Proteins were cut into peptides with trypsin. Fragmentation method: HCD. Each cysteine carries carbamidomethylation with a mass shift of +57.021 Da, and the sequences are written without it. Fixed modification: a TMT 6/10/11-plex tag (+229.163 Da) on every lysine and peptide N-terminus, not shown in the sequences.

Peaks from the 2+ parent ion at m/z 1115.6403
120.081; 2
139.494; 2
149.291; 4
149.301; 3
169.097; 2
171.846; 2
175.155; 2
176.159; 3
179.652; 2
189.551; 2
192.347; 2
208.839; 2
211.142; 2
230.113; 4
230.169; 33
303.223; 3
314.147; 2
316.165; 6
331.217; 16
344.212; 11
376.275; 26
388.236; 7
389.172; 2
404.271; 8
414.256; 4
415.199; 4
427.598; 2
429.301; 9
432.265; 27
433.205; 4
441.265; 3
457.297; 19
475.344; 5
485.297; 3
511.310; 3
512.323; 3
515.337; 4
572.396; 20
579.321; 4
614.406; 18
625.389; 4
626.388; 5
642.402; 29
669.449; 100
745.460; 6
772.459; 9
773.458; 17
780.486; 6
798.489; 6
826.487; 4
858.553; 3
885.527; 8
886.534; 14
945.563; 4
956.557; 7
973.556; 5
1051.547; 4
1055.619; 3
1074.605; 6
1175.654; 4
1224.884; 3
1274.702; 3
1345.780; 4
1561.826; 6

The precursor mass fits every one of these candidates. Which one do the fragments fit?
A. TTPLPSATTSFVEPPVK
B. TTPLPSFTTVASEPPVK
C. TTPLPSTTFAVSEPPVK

It is B, TTPLPSFTTVASEPPVK. b and y ion matches: 10 for A, 17 for B and 14 for C.

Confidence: very strong
Peak annotations:
120.081,imm F
211.142,internal PL
230.169,tag ion
303.223,a_1
331.217,b_1
376.275,y_1
404.271,a_2
414.256,b_2-H2O
432.265,b_2
433.205,internal PSFT
475.344,y_2
511.310,b_3-H2O
572.396,y_3
614.406,a_4
642.402,b_4
669.449,y_4
780.486,y_5-H2O
798.489,y_5
826.487,b_6
885.527,y_6
945.563,a_7
956.557,y_7
973.556,b_7
1055.619,y_8
1074.605,b_8
1175.654,b_9
1274.702,b_10
1561.826,b_13